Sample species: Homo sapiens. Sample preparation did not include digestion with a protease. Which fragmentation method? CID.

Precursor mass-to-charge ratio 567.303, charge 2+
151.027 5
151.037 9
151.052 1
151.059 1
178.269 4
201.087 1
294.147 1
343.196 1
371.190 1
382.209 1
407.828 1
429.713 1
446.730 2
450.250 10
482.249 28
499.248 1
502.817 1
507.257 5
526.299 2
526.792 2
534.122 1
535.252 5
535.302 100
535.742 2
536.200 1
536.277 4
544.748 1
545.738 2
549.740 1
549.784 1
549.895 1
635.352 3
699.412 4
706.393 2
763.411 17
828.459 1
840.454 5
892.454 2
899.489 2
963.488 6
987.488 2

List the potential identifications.
AVAEGAKNVM[Oxidation]K
ID confidence: confident
Close rivals: none close

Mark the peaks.
prec-CH4SO(2+)	535.302
y9(2+)	482.249
y7	763.411
y9-CH4SO(2+)	450.250
y9	963.488
y4	507.257
b9	840.454
y7-CH4SO	699.412
y5	635.352
y8	892.454
y9-CH4SO	899.489
b10	987.488
y6	706.393
y8(2+)	446.730
y2	294.147
y7(2+)	382.209
b6	499.248
b4	371.190
a4	343.196
y8-CH4SO	828.459

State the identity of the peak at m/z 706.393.
For m/z 706.393, the assignment is y6: the last 6 residues (AKNVMK), charge 1+.

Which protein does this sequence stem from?
Serine/threonine-protein kinase N2 (PKN2, Q16513), residues 231 to 241.

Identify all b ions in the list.
b4, b6, b9 and b10.